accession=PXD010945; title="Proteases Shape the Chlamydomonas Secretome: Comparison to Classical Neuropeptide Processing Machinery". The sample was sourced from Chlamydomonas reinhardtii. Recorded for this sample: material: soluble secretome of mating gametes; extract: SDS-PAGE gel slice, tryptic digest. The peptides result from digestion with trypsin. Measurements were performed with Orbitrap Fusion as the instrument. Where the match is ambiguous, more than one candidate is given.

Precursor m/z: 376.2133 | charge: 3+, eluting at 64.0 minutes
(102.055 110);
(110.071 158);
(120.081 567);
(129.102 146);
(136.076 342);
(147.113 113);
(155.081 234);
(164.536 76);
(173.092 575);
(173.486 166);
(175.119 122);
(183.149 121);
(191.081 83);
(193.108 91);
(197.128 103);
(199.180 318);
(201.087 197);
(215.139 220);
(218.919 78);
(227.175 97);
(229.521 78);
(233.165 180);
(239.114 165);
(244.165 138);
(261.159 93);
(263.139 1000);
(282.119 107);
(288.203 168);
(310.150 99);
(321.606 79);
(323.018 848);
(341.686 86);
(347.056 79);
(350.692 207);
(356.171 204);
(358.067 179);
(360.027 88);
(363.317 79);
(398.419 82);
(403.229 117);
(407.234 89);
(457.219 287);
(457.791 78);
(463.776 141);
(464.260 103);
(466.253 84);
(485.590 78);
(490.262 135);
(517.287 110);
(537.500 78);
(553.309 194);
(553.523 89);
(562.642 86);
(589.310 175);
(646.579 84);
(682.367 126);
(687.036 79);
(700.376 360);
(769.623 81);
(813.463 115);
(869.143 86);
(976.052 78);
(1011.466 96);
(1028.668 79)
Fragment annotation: immonium E at 102.055; immonium H at 110.071; immonium F at 120.081; y1-H2O at 129.102; y1 at 147.113; a2 at 173.092; b2 at 201.087; y2 at 244.165; int AHT at 310.150; y6-H2O²⁺ at 341.686; y6²⁺ at 350.692; int FAH at 356.171; y7²⁺ at 407.234; int FAHT at 457.219; y8²⁺ at 463.776; y4-H2O at 464.260; y5 at 553.309; y6-H2O at 682.367; y6 at 700.376; y7 at 813.463
Candidate: AELLFAHTPK
Chance of being right: 99%
PTMs: none
Chemical formula: C53H83N13O14
Error: -0.2 ppm
Intensity explained: 37%
Species: Chlamydomonas reinhardtii
Measured neutral mass: 1125.618 Da
Order not shown by the fragments: A1-E2, A6-T8